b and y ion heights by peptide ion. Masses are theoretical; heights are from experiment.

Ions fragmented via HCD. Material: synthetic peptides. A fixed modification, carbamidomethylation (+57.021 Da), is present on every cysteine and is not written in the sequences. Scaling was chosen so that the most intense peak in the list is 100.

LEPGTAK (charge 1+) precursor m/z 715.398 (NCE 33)
147.113, 2% y1; 218.150, 5% y2; 243.134, 3% b2; 319.198, 6% y3; 376.219, 5% y4; 473.272, 100% y5; 498.256, 1% b5; 569.293, 2% b6;
602.314, 3% y6

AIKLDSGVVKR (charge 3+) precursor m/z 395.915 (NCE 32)
175.119, 64% y1; 185.128, 6% b2; 201.645, 11% y3^2; 251.179, 4% y4^2; 279.690, 9% y5^2; 303.214, 39% y2; 323.206, 21% y6^2; 380.719, 14% y7^2;
402.282, 83% y3; 426.307, 3% b4; 437.261, 26% y8^2; 501.309, 41% y9^2; 541.334, 7% b5; 557.851, 4% y10^2; 558.372, 34% y5; 628.366, 7% b6;
645.404, 67% y6; 685.388, 6% b7; 760.431, 100% y7; 873.515, 56% y8

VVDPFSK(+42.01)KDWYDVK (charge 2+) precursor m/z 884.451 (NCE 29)
147.113, 17% y1; 199.144, 11% b2; 246.181, 40% y2; 314.171, 13% b3; 361.208, 9% y3; 524.271, 6% y4; 679.343, 4% y10^2; 710.351, 12% y5;
727.869, 100% y11^2; 761.864, 3% b12^2; 785.383, 28% y12^2; 815.430, 3% b7; 825.378, 9% y6; 834.917, 4% y13^2; 953.473, 10% y7; 1058.552, 5% b9;
1123.578, 6% y8; 1244.631, 2% b10; 1357.679, 4% y10; 1454.731, 12% y11; 1522.721, 6% b12; 1569.758, 5% y12

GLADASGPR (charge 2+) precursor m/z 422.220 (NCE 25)
171.113, 68% b2; 242.150, 14% b3; 272.172, 2% y2; 329.193, 14% y3; 337.167, 4% y7^2; 357.177, 5% b4; 393.709, 2% y8^2; 416.225, 28% y4;
428.214, 2% b5; 487.262, 37% y5; 602.289, 52% y6; 673.326, 100% y7

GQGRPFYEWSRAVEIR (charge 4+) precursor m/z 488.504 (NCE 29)
175.119, 3% y1; 186.087, 6% b2; 288.203, 12% y2; 415.746, 5% y7^2; 508.785, 22% y8^2; 570.302, 2% y13^3; 573.307, 19% y9^2; 587.351, 2% y5;
589.309, 100% y14^3; 654.838, 8% y10^2; 728.373, 2% y11^2; 776.899, 9% y12^2

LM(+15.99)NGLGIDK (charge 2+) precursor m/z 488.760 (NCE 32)
147.113, 18% y1; 261.127, 26% b2; 262.140, 34% y2; 375.170, 4% b3; 375.224, 8% y3; 432.245, 35% y4; 545.329, 10% y5; 602.351, 31% y6;
716.394, 100% y7; 863.429, 34% y8

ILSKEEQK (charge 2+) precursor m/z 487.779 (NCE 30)
147.113, 11% y1; 227.175, 22% b2; 275.171, 8% y2; 314.207, 2% b3; 331.179, 2% y5^2; 374.695, 17% y6^2; 404.214, 4% y3; 431.237, 34% y7^2;
533.257, 11% y4; 571.345, 2% b5; 661.352, 9% y5; 700.388, 5% b6; 748.384, 100% y6; 828.446, 3% b7; 861.468, 28% y7

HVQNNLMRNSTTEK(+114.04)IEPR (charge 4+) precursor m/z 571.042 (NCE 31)
175.119, 10% y1; 237.135, 29% b2; 272.172, 100% y2; 297.143, 4% b5^2; 365.193, 6% b3; 378.722, 12% y5^2; 401.214, 43% y3; 443.243, 4% y6^2;
514.298, 85% y4; 554.277, 13% b9^2; 593.279, 12% b5; 597.793, 15% b10^2; 648.317, 12% b11^2; 698.841, 11% b12^2; 706.363, 6% b6; 756.436, 18% y5;
763.362, 46% b13^2; 788.399, 12% y12^2; 884.431, 8% b14^2; 885.479, 13% y6; 986.527, 7% y7

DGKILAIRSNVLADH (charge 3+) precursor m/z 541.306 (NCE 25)
156.077, 55% y1; 173.056, 1% b2; 271.104, 13% y2; 301.151, 28% b3; 342.141, 8% y3; 414.235, 32% b4; 434.274, 3% b8^2; 455.225, 5% y4;
456.238, 5% y8^2; 512.780, 13% y9^2; 527.319, 10% b5; 548.299, 44% y10^2; 554.293, 1% y5; 584.346, 7% b11^2; 598.356, 4% b6; 604.841, 100% y11^2;
640.888, 4% b12^2; 661.383, 85% y12^2; 676.406, 5% b13^2; 711.440, 1% b7; 725.430, 3% y13^2; 733.920, 29% b14^2; 755.368, 1% y7; 867.541, 2% b8;
1167.684, 2% b11